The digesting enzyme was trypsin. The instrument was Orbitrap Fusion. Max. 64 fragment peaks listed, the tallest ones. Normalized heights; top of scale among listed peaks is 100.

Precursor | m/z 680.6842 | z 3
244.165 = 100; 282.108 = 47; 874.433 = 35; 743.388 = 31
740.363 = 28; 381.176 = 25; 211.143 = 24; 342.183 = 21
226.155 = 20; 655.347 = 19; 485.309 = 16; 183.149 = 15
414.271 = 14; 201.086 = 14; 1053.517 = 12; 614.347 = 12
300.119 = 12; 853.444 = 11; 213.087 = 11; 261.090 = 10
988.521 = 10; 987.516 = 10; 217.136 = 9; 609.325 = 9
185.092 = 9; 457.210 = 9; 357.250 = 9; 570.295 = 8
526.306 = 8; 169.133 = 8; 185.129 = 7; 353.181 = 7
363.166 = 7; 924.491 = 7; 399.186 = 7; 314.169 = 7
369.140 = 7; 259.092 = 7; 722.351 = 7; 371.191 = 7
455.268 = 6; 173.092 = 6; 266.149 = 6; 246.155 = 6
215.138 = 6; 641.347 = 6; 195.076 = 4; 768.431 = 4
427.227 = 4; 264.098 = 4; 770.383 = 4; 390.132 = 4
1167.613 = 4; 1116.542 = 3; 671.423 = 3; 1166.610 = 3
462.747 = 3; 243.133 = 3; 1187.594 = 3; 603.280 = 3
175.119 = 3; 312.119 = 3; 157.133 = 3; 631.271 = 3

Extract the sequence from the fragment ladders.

From precursor m/z 680.6842 and charge 3+, the neutral mass comes to 2039.031 Da.

y series read C-terminus first; origin at water plus a proton (19.018):
y2 244.165: +225.147 = a gap (could be K + P, in either order)
y3 357.250: +113.085 = L/I
y4 414.271: +57.021 = G
y5 485.309: +71.038 = A
y6 614.347: +129.038 = E
y7 743.388: +129.041 = E
y8 874.433: +131.045 = M
y9 987.516: +113.083 = L/I
y11 1187.594: +200.078 = a gap (could be A + E, in either order)
What is left from the last y ion to MH+: 852.44 = residues left unassigned

b-ion series, N-terminus onward, starting at 1.007 (a proton):
b2 213.087: +212.080 = a gap (could be D + P, in either order)
b3 300.119: +87.032 = S
b4 399.186: +99.067 = V
b6 609.325: +210.139 = a gap (could be L/I + P, in either order)
b7 740.363: +131.038 = M
b8 853.444: +113.081 = L/I
b9 924.491: +71.047 = A
b10 1053.517: +129.026 = E
b11 1166.610: +113.093 = L/I

The steps fix (212.080 Da)SV(210.139 Da)MLAELMEEAGL(225.147 Da), where a mass stands for residues that they leave open. Read L as L or I.

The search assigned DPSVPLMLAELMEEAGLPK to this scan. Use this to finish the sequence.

Gap 212.080 -> DP (212.080)
Gap 210.139 -> PL (210.137)
Gap 225.147 -> PK (225.148)
Peptide mass: 2039.032 Da (calculated).

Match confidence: very strong, 99%
Explained peaks:
y2: 244.165
b3-H2O: 282.108
y8: 874.433
y7: 743.388
b7: 740.363
b4-H2O: 381.176
internal-PL: 211.143
internal-PLM: 342.183
y2-H2O: 226.155
internal-PLMLAE: 655.347
y5: 485.309
internal-PL-CO: 183.149
y4: 414.271
internal-AE: 201.086
b10: 1053.517
y6: 614.347
b3: 300.119
b8: 853.444
b2: 213.087
internal-ME: 261.090
y9+i: 988.521
y9: 987.516
b6: 609.325
a2: 185.092
y3: 357.250
internal-PLMLA: 526.306
internal-LA: 185.129
b9: 924.491
b4: 399.186
internal-LAE: 314.169
internal-EE: 259.092
b7-H2O: 722.351
a4: 371.191
internal-PLML: 455.268
internal-AE-CO: 173.092
internal-EL-CO: 215.138
b2-H2O: 195.076
internal-MEE: 390.132
b11+i: 1167.613
b11: 1166.610
internal-EL: 243.133
y11: 1187.594
internal-LA-CO: 157.133